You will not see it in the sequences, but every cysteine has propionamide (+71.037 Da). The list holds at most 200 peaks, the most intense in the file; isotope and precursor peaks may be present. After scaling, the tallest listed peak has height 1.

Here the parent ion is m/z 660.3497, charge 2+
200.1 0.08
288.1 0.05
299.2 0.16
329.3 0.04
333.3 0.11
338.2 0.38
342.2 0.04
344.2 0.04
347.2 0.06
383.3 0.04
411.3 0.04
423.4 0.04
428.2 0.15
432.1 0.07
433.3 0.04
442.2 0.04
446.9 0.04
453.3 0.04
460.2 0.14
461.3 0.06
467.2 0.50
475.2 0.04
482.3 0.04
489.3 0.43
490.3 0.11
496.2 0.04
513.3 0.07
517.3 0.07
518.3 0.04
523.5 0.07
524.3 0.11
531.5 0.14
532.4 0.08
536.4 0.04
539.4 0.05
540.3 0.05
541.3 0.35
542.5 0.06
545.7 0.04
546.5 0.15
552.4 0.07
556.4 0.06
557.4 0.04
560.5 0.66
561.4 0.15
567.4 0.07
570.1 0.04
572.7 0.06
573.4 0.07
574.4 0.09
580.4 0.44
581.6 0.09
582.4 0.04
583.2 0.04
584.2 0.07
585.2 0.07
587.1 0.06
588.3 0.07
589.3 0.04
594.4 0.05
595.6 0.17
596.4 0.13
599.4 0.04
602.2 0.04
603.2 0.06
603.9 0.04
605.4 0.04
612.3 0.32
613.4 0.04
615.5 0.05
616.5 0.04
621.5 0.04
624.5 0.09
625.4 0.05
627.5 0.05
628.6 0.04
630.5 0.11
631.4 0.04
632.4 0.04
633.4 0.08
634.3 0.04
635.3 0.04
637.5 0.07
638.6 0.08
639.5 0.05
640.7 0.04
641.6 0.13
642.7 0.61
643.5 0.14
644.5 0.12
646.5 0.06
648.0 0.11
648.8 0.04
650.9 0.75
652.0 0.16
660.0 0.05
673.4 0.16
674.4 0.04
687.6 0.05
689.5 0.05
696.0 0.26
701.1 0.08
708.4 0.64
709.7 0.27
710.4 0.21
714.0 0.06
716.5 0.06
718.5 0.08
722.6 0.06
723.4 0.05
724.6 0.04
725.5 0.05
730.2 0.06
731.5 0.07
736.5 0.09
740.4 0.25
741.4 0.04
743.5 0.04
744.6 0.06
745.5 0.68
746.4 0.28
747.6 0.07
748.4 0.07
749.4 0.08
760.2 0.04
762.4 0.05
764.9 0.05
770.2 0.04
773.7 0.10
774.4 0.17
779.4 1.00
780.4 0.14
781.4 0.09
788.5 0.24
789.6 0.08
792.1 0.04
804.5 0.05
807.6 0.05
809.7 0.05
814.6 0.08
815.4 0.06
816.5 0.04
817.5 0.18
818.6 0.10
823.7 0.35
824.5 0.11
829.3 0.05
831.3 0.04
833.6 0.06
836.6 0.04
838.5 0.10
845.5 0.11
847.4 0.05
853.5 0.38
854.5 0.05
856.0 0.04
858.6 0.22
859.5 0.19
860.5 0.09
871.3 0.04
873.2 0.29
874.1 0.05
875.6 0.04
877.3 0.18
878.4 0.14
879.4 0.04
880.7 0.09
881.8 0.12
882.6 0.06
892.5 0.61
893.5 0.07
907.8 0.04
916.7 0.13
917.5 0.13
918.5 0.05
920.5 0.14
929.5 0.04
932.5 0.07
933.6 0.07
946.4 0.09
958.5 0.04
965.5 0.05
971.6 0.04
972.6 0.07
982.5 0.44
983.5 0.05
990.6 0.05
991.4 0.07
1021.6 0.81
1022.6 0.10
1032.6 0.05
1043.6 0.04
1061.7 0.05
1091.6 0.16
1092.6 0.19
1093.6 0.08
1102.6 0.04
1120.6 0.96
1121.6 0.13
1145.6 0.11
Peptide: AQVELAQLEYR (0.99)
Modifications: none | Mass error: -2.5 ppm | Cleavages seen: 9 of 10 | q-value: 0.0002 | Precursor neutral mass: 1318.685 Da | Residues the ladder does not order: A1-Q2
Marked peaks: 200.1 (b2), 299.2 (b3), 338.2 (y2), 428.2 (b4), 467.2 (y3), 524.3 (b5-NH3), 541.3 (b5), 542.5 (b5 iso1), 580.4 (y4), 612.3 (b6), 613.4 (b6 iso1), 708.4 (y5), 740.4 (b7), 741.4 (b7 iso1), 762.4 (y6-NH3), 779.4 (y6), 780.4 (y6 iso1), 853.5 (b8), 854.5 (b8 iso1), 892.5 (y7), 893.5 (y7 iso1), 965.5 (b9-NH3), 982.5 (b9), 983.5 (b9 iso1), 1021.6 (y8), 1022.6 (y8 iso1), 1102.6 (y9-H2O), 1120.6 (y9), 1121.6 (y9 iso1), 1145.6 (b10)

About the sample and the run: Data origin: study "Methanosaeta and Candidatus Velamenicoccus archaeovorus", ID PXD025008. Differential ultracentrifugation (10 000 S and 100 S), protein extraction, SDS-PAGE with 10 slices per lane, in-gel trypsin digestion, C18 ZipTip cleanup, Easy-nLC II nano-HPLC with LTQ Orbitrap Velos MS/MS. The digest was prepared with trypsin. The instrument was LTQ Orbitrap Velos, and the fragmentation method was CID. Low-resolution MS/MS; allow 0.5 m/z on fragment masses.